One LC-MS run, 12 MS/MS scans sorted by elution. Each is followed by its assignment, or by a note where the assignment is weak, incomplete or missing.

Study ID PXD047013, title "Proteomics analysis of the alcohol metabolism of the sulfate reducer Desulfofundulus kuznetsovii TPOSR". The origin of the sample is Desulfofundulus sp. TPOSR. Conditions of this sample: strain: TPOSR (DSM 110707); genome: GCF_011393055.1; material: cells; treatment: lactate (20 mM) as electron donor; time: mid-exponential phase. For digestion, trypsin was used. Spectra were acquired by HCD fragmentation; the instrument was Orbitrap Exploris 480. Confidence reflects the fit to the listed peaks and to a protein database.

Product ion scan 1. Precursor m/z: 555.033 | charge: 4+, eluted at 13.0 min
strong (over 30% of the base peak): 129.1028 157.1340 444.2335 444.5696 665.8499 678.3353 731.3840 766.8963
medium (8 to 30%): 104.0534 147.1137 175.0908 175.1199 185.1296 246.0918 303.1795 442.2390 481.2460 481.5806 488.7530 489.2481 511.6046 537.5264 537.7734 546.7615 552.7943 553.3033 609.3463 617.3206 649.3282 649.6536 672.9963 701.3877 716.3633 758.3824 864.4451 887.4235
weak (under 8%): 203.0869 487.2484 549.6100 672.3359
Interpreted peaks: {"y1": 175.1199, "y3": 303.1795, "y9++": 488.7530, "y10++": 552.7943, "y11++": 617.3206, "y12++": 665.8499, "y12+++": 444.2335, "y13+++": 487.2484, "y17+++": 649.3282, "y18+++": 678.3353, "b2": 185.1296, "b7": 758.3824, "b8": 887.4235, "a2": 157.1340, "y12+++ M+1": 444.5696}
Putative peptide: ALSTRNDEPEKASRPFDAGR
Confidence: 90%
Close rivals: n/a

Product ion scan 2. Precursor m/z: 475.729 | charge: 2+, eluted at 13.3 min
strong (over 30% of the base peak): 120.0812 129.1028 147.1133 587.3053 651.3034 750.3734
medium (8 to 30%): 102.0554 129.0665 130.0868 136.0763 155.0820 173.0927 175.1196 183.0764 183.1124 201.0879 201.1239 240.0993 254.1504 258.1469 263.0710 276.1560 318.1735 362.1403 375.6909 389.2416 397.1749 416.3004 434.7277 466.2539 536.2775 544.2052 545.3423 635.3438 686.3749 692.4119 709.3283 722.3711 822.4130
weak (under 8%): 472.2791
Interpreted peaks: {"y1": 147.1133, "y2": 276.1560, "y3": 389.2416, "y4": 536.2775, "y5": 651.3034, "y6": 750.3734, "y6++": 375.6909, "b2": 201.0879, "y1-H2O": 129.1028, "y1-NH3": 130.0868, "y2-H2O": 258.1469, "y4-CH4SO": 472.2791, "y5-CH4SO": 587.3053, "y6-CH4SO": 686.3749, "b2-H2O": 183.0764, "b4-H2O": 397.1749, "b5-H2O": 544.2052, "a1": 102.0554, "a2": 173.0927, "internal DM(ox)": 263.0710, "internal VDM(ox)": 362.1403}
Putative peptide: EAVDM(ox)LEK
Confidence: 95%
Close rivals: n/a

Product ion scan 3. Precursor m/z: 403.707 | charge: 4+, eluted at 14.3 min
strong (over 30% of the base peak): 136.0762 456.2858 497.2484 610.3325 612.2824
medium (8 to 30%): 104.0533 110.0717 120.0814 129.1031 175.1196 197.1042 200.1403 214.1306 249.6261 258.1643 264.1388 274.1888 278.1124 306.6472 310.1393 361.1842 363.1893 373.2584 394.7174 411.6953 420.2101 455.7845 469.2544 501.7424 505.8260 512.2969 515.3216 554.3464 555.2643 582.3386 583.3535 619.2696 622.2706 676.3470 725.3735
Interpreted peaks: {"y1": 175.1196, "y3": 361.1842, "y4++": 249.6261, "y5": 555.2643, "y6": 612.2824, "y6++": 306.6472, "y7": 725.3735, "y7++": 363.1893, "y8++": 420.2101, "y9++": 501.7424, "y8-NH3++": 411.6953, "a2": 200.1403, "internal YN": 278.1124, "Imm-H": 110.0717, "Imm-Y": 136.0762}
Putative peptide: GK(ac)PGEVYNIGGHGER
Confidence: 80%
Close rivals: (ac)-GKPGEVYNIGGHGER (confidence 10%)
These differ only in where the modification sits.

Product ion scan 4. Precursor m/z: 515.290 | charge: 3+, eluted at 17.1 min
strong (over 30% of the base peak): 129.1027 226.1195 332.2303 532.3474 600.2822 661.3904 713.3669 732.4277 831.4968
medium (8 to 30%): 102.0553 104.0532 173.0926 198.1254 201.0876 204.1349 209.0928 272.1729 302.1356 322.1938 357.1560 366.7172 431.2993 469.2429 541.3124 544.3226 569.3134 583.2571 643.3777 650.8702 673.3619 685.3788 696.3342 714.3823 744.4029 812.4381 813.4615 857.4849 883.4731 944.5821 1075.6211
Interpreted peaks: {"y2": 204.1349, "y3": 332.2303, "y4": 431.2993, "y5": 532.3474, "y6": 661.3904, "y7": 732.4277, "y7++": 366.7172, "y8": 831.4968, "y9": 944.5821, "b5": 600.2822, "b6": 713.3669, "b7": 812.4381, "b8": 883.4731, "y1-H2O": 129.1027, "y6-H2O": 643.3777, "y6-H2O++": 322.1938, "b5-NH3": 583.2571, "b6-NH3": 696.3342, "internal AE-CO": 173.0926, "internal PQ-CO": 198.1254, "internal AE": 201.0876, "internal PQ": 226.1195, "internal AET": 302.1356, "Imm-E": 102.0553, "Imm-M": 104.0532}
Putative peptide: (ac)-GKPQM(ox)IVAETVKGK
Confidence: 95%
Close rivals: n/a

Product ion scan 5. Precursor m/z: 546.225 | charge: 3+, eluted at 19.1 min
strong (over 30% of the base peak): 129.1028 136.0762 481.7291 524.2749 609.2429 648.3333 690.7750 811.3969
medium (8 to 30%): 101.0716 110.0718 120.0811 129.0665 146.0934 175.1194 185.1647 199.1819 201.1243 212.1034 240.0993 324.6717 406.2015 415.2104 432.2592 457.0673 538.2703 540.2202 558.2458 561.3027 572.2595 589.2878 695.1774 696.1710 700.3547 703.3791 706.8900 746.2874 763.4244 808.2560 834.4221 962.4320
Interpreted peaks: no ion series assigned
Putative peptide: no reliable match

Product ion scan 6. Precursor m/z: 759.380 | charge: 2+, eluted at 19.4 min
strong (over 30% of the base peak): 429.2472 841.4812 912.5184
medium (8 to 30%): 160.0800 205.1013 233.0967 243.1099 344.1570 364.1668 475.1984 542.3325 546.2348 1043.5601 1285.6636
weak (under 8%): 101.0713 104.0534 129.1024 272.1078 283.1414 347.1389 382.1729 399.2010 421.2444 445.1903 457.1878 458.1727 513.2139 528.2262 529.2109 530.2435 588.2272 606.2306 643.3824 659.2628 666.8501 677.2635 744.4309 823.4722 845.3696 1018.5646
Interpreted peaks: {"y4": 429.2472, "y5": 542.3325, "y1-H2O": 129.1024, "internal PGQ": 283.1414, "Imm-Q": 101.0713}
Putative peptide: DYFHHLYLPGQK
Confidence: 30%
Close rivals: n/a

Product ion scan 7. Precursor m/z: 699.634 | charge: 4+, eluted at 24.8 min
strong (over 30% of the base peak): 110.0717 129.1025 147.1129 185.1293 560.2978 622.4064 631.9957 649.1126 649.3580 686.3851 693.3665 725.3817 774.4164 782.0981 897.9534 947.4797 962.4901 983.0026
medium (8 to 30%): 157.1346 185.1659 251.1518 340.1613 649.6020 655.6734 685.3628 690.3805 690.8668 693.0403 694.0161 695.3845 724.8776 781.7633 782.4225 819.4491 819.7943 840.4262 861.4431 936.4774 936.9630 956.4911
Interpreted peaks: {"y1": 147.1129, "y5": 622.4064, "y21+++": 781.7633, "y22+++": 819.4491, "y23++++": 649.1126, "b3": 340.1613, "b18++": 962.4901, "b20+++": 725.3817, "y1-H2O": 129.1025, "b9-NH3": 936.4774, "parent-NH3++++": 695.3845, "Imm-H": 110.0717, "y23++++ M+1": 649.3580, "y21+++ M+1": 782.0981}
Putative peptide: TTHLAQLMGDRGEITALDIHPHKIK
Confidence: 45%
Close rivals: n/a

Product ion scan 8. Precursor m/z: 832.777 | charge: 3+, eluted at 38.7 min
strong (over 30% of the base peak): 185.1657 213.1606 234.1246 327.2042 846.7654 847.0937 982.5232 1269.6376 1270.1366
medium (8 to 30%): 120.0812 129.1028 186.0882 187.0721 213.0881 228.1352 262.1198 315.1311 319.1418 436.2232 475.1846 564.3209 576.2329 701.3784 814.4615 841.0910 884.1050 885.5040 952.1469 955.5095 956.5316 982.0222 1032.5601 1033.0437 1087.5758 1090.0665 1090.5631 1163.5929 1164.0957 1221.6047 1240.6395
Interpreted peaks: no ion series assigned
Putative peptide: no peptide assigned

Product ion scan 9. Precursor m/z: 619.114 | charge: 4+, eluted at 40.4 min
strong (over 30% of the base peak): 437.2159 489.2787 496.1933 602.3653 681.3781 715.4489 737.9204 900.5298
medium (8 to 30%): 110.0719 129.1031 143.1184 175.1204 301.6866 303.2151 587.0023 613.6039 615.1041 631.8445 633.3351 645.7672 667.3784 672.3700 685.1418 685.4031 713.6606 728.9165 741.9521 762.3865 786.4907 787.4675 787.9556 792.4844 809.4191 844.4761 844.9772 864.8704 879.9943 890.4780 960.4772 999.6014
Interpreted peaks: no ion series assigned
Putative peptide: none found

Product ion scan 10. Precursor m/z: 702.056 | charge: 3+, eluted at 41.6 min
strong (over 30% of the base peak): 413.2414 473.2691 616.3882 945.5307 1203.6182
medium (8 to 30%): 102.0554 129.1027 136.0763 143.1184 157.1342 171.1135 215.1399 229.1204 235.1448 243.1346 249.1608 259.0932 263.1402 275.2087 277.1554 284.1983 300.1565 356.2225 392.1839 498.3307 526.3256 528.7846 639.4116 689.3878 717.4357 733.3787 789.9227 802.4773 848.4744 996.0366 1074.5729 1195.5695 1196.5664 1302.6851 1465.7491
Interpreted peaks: {"y10": 1203.6182, "y11": 1302.6851, "y12": 1465.7491, "y12++": 733.3787, "y13++": 789.9227, "y17++": 996.0366, "b2": 171.1135, "b3": 284.1983, "b4": 413.2414, "b5": 526.3256, "b6": 639.4116, "b7": 802.4773, "y1-H2O": 129.1027, "a2": 143.1184, "a5": 498.3307, "internal GLE": 300.1565, "internal LEL": 356.2225, "Imm-E": 102.0554, "Imm-Y": 136.0763}
Putative peptide: LGLELLYVAEPM(ox)TPMLK(ac)K
Confidence: 45%
Close rivals: LGLELLYVAEPMTPM(ox)LK(ac)K (confidence 40%)
These differ only in where the modification sits.

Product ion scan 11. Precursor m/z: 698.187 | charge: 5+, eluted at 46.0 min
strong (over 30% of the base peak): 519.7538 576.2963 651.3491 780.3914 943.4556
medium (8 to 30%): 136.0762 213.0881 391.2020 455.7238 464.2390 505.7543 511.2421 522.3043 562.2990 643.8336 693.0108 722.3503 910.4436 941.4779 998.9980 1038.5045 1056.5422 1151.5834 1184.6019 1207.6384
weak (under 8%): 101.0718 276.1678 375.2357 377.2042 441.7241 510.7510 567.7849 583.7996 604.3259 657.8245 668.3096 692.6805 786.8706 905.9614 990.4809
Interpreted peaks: no ion series assigned
Putative peptide: no confident match

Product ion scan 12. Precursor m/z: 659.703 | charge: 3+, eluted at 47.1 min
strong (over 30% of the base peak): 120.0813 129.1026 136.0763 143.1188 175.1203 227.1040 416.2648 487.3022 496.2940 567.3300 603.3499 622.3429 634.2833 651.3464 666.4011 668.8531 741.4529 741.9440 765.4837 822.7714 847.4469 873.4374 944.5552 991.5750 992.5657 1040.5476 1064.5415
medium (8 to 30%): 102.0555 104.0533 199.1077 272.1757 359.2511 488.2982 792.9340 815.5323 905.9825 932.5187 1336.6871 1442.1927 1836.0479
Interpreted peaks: {"y1": 175.1203, "y4": 496.2940, "y5": 567.3300, "y6": 666.4011, "y7": 765.4837, "y9": 991.5750, "y17++": 932.5187, "b8": 873.4374, "Imm-E": 102.0555, "Imm-F": 120.0813}
Putative peptide: IPTFDELGLPEVVAHLAR
Confidence: 90%
Close rivals: n/a